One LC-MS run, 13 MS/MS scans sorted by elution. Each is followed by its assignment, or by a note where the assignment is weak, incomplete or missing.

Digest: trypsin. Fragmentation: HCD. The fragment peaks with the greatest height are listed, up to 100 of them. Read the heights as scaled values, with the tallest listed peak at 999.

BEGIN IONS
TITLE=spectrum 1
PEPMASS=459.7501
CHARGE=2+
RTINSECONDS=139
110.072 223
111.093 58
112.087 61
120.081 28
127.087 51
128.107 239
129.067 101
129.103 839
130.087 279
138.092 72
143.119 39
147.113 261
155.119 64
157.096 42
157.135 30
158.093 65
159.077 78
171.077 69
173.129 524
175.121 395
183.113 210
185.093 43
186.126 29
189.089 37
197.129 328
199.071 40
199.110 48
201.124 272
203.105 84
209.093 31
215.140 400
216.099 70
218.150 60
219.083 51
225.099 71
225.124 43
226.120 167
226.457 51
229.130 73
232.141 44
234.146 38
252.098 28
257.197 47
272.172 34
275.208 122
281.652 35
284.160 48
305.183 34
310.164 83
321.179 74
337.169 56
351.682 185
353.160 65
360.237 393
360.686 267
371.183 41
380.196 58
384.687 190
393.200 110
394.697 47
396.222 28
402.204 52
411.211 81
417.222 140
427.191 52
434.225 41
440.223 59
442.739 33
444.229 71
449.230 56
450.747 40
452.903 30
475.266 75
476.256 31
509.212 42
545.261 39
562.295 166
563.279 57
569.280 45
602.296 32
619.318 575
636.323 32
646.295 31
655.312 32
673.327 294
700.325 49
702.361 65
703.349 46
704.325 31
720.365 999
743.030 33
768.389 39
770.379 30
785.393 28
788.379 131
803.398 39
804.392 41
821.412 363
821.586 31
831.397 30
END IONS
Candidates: unassigned

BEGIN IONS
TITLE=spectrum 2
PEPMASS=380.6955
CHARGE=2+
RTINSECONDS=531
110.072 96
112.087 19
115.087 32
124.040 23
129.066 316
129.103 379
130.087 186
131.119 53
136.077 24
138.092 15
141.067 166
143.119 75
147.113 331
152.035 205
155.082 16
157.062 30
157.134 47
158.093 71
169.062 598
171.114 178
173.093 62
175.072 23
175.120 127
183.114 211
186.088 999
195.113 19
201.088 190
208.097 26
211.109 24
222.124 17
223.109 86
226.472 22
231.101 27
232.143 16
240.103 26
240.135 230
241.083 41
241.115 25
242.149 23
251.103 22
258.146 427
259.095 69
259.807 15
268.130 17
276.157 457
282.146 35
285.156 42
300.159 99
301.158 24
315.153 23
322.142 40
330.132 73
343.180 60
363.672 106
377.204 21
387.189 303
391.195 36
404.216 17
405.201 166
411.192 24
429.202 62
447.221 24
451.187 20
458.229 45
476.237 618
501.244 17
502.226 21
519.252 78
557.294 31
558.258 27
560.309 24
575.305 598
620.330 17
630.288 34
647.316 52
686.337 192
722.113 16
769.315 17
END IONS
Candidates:
1. GQVAEEK | more likely than not, 80%
Peak annotations:
129.103	y1-H2O
130.087	y1-NH3
143.119	int VA-CO
147.113	y1
158.093	a2
169.062	b2-NH3
171.114	int VA
173.093	int AE-CO
186.088	b2
201.088	int AE
241.083	int EE-H2O
258.146	y2-H2O
259.095	int EE
268.130	b3-NH3
276.157	y2
282.146	int VAE-H2O
285.156	b3
300.159	int VAE
330.132	int AEE
343.180	y6-H2O++
387.189	y3-H2O
405.201	y3
429.202	int VAEE
458.229	y4-H2O
476.237	y4
557.294	y5-H2O
575.305	y5
686.337	y6-NH3

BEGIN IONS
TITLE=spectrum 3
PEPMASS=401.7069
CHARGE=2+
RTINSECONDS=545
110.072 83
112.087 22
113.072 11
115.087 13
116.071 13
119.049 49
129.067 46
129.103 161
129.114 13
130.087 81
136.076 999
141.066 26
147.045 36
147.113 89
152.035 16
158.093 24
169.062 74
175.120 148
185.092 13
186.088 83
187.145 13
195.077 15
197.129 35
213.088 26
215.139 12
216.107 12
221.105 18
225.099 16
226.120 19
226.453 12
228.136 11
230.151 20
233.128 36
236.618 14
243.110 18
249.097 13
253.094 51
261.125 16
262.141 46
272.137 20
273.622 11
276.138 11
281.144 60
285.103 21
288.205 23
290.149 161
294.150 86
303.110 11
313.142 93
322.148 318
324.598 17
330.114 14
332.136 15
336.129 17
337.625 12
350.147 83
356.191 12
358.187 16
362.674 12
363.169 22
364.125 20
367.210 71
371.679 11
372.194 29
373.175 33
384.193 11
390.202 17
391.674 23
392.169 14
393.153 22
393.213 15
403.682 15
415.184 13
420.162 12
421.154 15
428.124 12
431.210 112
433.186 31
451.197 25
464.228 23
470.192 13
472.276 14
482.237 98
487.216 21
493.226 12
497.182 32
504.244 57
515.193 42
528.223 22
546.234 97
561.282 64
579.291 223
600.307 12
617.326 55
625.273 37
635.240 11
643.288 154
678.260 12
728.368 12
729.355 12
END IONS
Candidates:
1. GQLNQDK | highly likely, 85%
PTMs: none
Peak annotations:
129.103	y1-H2O
130.087	y1-NH3
147.113	y1
158.093	a2
169.062	b2-NH3
186.088	b2
262.141	y2
372.194	y3-H2O
373.175	y3-NH3
390.202	y3
487.216	y4-NH3
504.244	y4
600.307	y5-NH3
617.326	y5
728.368	y6-NH3

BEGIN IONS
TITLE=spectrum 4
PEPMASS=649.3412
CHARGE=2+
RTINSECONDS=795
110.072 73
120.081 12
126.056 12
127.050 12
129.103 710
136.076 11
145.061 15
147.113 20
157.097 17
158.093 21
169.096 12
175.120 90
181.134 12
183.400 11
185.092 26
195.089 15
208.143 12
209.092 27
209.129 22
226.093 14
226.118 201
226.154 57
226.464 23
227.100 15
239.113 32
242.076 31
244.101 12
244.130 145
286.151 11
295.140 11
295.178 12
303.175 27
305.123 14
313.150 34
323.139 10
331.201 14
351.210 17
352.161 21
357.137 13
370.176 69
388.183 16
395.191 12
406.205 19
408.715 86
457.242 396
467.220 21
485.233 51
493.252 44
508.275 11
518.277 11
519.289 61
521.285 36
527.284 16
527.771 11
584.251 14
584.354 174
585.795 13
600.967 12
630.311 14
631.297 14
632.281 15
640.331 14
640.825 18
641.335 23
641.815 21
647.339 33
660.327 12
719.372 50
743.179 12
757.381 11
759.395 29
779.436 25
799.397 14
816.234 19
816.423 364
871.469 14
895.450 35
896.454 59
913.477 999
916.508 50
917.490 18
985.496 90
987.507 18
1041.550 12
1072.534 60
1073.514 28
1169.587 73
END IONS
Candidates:
1. KPSPEVEEQVR | highly likely, 85%
PTMs: none
Peak annotations:
158.093	y1-NH3
175.120	y1
208.143	b2-H2O
209.129	b2-NH3
226.154	b2
295.178	b3-H2O
493.252	y8++
527.771	y9-H2O++
640.331	prec-H2O++
640.825	prec-NH3++
660.327	y5
759.395	y6
985.496	y8
1072.534	y9
1169.587	y10

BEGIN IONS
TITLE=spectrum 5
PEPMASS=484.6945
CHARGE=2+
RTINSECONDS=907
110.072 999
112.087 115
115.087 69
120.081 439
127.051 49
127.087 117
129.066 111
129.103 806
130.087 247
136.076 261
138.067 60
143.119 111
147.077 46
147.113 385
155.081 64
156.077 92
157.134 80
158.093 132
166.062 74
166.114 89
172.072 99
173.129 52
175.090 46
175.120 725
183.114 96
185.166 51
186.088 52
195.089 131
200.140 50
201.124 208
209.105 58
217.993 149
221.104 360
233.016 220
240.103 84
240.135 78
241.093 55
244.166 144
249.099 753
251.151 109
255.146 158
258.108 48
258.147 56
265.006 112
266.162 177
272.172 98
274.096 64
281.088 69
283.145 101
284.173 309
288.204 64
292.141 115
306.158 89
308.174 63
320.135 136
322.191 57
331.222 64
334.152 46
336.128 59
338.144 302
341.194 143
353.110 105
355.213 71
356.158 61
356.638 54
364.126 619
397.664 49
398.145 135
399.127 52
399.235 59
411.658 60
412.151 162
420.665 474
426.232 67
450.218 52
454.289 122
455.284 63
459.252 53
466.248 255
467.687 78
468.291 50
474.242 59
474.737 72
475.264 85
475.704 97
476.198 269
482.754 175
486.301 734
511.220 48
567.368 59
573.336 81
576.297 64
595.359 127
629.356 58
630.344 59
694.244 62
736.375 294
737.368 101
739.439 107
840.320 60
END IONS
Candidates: unidentified

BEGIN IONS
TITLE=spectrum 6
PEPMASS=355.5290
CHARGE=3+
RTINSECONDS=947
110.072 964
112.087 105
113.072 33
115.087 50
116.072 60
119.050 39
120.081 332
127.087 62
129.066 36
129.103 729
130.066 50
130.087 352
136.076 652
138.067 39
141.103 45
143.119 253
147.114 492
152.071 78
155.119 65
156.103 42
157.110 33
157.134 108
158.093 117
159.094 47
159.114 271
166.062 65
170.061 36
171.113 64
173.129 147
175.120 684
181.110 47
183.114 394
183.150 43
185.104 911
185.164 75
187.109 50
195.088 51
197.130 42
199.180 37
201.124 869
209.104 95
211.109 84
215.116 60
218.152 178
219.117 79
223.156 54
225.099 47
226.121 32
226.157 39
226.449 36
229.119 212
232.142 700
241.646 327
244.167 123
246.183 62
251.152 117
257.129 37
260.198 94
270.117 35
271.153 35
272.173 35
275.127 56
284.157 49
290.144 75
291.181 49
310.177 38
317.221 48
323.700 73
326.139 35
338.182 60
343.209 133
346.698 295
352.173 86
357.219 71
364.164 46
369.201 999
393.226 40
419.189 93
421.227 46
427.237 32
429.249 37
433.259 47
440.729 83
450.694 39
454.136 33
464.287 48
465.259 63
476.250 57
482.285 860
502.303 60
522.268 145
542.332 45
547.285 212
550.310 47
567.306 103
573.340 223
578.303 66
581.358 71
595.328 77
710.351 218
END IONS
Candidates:
1. LAGLYKEDR | highly likely, 90%
PTMs: none
Peak annotations:
112.087	imm(R-NH3)
136.076	imm(Y)
157.110	y1-H2O
157.134	a2
158.093	y1-NH3
175.120	y1
290.144	y2
323.700	b6++
419.189	y3
440.729	y7++
476.250	y8++
547.285	y4
710.351	y5

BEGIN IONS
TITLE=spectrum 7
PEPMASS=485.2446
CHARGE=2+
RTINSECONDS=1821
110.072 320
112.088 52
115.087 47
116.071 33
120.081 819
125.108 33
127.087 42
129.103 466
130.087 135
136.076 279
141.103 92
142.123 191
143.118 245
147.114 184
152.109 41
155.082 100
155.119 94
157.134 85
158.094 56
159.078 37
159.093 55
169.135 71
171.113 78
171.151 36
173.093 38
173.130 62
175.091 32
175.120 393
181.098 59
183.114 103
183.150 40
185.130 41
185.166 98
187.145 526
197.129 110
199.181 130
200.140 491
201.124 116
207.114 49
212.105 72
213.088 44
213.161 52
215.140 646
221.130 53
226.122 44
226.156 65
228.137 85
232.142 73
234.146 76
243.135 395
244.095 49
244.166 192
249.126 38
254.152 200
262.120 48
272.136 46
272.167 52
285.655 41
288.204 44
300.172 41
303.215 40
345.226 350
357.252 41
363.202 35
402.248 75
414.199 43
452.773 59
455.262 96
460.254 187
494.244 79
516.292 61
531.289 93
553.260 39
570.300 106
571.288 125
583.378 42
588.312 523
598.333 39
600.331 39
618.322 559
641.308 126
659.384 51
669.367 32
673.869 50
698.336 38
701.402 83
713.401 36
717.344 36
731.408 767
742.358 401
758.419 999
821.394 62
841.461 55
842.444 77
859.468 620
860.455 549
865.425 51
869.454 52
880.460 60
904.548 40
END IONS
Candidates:
1. NITFMTSR | more likely than not, 70%
Peak annotations:
112.088	imm(R-NH3)
120.081	imm(F)
158.094	y1-NH3
175.120	y1
200.140	a2
228.137	b2
363.202	y3
494.244	y4
641.308	y5
742.358	y6

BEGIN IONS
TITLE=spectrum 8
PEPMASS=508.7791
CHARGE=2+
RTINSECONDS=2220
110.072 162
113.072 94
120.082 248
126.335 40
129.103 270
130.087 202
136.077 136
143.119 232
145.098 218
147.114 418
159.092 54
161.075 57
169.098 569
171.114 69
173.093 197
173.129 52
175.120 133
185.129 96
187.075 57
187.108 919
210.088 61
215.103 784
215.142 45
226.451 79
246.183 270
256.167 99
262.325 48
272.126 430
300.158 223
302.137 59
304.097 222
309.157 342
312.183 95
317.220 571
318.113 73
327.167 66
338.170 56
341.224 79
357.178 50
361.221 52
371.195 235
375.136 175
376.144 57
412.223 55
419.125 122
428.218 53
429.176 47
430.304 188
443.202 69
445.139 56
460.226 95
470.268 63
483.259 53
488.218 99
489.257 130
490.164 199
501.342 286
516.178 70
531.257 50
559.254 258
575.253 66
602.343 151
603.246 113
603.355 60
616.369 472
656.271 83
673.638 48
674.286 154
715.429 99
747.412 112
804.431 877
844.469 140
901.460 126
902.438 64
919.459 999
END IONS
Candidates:
1. TAEIIWGAR | more likely than not, 80%
Peak annotations:
145.098	a2
159.092	imm(W)
173.093	b2
175.120	y1
302.137	b3
489.257	y4
602.343	y5
715.429	y6
844.469	y7
Likely interfering peptide: VDGMDALAVK (2+), giving y1 147.114, b2 215.103, y2 246.183, b3 272.126, y3 317.220, y4 430.304, y5 501.342, y6 616.369, y7 747.412, y8 804.431, y9 919.459

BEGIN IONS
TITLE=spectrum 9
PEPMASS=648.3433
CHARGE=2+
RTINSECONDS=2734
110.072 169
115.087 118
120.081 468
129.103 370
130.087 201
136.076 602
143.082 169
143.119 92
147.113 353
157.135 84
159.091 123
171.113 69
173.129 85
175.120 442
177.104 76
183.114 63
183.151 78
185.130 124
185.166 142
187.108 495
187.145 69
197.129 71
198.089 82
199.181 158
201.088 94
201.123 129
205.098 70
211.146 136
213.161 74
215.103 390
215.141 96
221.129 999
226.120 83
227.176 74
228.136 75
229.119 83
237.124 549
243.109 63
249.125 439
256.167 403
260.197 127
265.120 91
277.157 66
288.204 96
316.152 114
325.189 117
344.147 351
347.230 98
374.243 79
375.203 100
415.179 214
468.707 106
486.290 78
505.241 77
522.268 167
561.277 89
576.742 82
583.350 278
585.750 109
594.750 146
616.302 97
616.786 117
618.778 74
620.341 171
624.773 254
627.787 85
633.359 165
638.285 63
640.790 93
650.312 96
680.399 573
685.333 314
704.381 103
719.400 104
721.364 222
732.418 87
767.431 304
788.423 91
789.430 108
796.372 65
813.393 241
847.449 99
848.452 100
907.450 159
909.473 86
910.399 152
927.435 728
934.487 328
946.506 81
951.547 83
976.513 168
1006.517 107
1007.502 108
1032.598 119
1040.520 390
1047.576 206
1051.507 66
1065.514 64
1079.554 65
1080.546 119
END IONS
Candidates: no reliable match

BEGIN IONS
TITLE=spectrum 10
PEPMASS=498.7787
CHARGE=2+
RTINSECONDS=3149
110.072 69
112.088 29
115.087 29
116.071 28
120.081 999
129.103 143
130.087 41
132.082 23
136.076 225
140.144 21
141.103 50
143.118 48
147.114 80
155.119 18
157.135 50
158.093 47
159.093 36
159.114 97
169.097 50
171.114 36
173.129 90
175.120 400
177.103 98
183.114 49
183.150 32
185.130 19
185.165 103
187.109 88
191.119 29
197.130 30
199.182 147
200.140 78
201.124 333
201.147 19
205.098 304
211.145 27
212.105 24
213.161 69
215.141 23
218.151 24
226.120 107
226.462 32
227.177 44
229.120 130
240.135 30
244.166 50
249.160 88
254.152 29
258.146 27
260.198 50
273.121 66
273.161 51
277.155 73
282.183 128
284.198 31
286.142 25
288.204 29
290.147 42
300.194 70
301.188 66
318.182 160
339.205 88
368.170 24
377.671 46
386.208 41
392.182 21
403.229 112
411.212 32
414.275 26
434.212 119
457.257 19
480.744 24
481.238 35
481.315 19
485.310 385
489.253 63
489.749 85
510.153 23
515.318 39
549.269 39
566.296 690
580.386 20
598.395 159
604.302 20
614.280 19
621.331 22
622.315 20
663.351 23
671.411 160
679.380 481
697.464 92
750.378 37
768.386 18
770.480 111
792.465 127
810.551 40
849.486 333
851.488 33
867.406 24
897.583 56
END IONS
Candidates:
1. FGLIYIDR | almost certain, 99%
PTMs: none
Peak annotations:
112.088	imm(R-NH3)
120.081	imm(F)
136.076	imm(Y)
143.118	int GL-CO
158.093	y1-NH3
171.114	int GL
175.120	y1
177.103	a2
199.182	int LI-CO
201.124	int ID-CO
205.098	b2
227.177	int LI
229.120	int ID
249.160	int IY-CO
273.121	y2-NH3
277.155	int IY
284.198	int GLI
290.147	y2
318.182	b3
386.208	y3-NH3
392.182	int YID
403.229	y3
549.269	y4-NH3
566.296	y4
679.380	y5
792.465	y6
849.486	y7

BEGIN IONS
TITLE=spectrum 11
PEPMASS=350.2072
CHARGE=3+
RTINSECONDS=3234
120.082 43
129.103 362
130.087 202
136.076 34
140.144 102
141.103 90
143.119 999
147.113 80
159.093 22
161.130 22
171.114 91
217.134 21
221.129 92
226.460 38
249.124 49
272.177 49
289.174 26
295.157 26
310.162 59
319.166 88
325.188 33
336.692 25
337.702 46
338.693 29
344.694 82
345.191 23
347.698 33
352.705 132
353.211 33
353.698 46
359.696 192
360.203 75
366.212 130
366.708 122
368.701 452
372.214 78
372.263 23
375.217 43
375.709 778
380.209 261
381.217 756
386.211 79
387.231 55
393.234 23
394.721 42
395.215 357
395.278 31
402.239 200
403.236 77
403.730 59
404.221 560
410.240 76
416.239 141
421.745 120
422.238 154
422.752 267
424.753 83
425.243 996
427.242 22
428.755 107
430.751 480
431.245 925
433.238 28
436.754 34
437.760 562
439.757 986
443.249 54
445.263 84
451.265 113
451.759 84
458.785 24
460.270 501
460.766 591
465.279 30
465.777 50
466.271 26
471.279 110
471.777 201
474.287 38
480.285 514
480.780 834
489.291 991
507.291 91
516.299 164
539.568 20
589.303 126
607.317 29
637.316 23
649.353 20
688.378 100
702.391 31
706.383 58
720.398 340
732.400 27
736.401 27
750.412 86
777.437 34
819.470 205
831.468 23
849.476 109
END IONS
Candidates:
1. AKIVDFDLK | less likely, 30%
Peak annotations:
120.082	imm(F)
129.103	y1-H2O
130.087	y1-NH3
147.113	y1
310.162	y5-H2O++
319.166	y5++
337.702	b6++
359.696	y6-H2O++
368.701	y6++
386.211	b7-H2O++
395.215	b7++
416.239	y7-H2O++
425.243	y7++
443.249	b8-NH3++
451.759	b8++
480.285	y8-H2O++
480.780	y8-NH3++
489.291	y8++
637.316	y5
736.401	y6
831.468	y7-H2O
849.476	y7

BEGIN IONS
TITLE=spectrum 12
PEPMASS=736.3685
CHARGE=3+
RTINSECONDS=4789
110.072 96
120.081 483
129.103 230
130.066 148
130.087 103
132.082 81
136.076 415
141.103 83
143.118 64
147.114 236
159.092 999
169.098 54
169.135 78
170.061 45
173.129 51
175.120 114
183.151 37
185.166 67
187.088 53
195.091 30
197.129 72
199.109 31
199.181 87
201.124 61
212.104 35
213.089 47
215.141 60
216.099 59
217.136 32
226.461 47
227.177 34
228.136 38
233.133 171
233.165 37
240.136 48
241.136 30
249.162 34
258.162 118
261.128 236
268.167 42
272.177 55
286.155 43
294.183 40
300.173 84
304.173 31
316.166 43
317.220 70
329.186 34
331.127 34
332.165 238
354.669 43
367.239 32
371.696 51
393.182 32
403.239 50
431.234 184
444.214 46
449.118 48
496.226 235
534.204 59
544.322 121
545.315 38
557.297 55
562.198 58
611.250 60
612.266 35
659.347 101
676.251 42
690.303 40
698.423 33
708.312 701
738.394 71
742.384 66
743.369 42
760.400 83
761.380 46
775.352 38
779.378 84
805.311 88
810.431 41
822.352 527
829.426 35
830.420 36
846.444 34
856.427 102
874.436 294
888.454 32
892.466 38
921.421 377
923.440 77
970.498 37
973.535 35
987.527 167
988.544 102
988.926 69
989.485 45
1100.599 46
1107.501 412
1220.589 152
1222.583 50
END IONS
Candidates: no peptide assigned

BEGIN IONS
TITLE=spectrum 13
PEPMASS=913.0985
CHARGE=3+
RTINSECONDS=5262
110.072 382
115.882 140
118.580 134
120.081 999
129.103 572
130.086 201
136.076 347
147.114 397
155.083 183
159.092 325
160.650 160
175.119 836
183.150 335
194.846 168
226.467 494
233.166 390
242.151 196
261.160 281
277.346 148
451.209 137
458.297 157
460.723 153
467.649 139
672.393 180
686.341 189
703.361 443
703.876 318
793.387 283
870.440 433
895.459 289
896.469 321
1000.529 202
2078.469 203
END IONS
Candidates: not identified